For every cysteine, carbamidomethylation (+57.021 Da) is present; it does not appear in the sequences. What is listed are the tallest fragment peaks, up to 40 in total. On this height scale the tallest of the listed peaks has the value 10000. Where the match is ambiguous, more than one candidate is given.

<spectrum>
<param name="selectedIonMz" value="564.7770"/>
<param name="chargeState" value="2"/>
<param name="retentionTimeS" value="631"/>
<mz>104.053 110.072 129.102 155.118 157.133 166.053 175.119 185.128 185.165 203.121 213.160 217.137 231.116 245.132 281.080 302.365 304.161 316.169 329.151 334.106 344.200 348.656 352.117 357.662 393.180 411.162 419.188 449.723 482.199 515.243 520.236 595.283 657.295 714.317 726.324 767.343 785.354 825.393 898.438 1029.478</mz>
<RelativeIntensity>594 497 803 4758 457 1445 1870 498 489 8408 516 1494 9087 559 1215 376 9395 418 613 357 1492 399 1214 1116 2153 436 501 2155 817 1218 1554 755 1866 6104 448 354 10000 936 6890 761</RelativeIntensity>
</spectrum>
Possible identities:
1. VMIAGHTDER [99%]
PTMs: none
Chemical formula: C46H77N15O16S
Calculated monoisotopic mass: 1127.5393 Da
Precursor error: +0.1 ppm
Intensity explained: 84%
Bond coverage: 9 of 9
Neutral mass: 1127.539 Da
Order taken from the database: none
Annotated peaks: y7 at 785.354, y2 at 304.161, b2 at 231.116, a2 at 203.121, y8 at 898.438, y6 at 714.317, y8(2+) at 449.723, y7(2+) at 393.180, y1 at 175.119, y5 at 657.295, y4 at 520.236, int MI-CO at 217.137, b3 at 344.200, y9(2+) at 515.243, y6(2+) at 357.662, b8 at 825.393, y9 at 1029.478, y5(2+) at 329.151, M immonium at 104.053, int MI at 245.132, y3 at 419.188, int IA at 185.128, H immonium at 110.072, int IA-CO at 157.133, int GHTD at 411.162, int MIA at 316.169, y6-H2O(2+) at 348.656, y7-H2O at 767.343

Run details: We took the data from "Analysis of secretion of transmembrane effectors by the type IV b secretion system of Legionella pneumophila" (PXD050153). Sample species: Legionella pneumophila. Proteins were digested with trypsin. The spectra come from Q Exactive, and fragmentation was by HCD.